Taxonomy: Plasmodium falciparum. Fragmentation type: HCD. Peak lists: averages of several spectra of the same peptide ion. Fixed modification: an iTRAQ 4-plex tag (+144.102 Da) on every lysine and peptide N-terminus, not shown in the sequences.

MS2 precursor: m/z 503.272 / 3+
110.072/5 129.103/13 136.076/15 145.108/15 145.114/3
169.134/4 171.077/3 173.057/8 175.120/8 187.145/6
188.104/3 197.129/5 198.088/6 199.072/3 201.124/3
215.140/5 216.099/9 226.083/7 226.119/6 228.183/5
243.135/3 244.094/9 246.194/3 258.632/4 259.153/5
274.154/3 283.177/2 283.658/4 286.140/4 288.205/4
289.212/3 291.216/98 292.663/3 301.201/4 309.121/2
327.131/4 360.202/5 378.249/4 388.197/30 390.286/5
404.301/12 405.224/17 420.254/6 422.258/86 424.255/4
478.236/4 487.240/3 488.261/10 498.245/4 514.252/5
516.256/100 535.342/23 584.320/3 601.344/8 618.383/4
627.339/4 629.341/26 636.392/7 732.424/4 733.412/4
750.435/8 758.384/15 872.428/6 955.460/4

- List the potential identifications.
  1. GGEQIENTLMK [99%]

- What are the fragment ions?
  intact tag	145.11
int(TL-CO)	187.15
int(NT-CO)	188.10
int(TL-H2O)	197.13
int(NT-H2O)	198.09
int(TL)	215.14
int(NT)	216.10
int(EN-H2O)	226.08
int(IE)	243.14
int(EN)	244.09
b2	259.15
y1	291.22
a3	360.20
b3	388.20
y2	422.26
a4	488.26
b4-H2O	498.25
b4	516.26
y3	535.34
a5	601.34
y4-H2O	618.38
b5	629.34
y4	636.39
y5-H2O	732.42
y5-NH3	733.41
y5	750.44
b6	758.38
b7	872.43
b8-H2O	955.46

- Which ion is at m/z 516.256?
  The peak at m/z 516.256 is b4: the first 4 residues (GGEQ), charge 1+.

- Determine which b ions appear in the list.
  b2, b3, b4, b5, b6 and b7.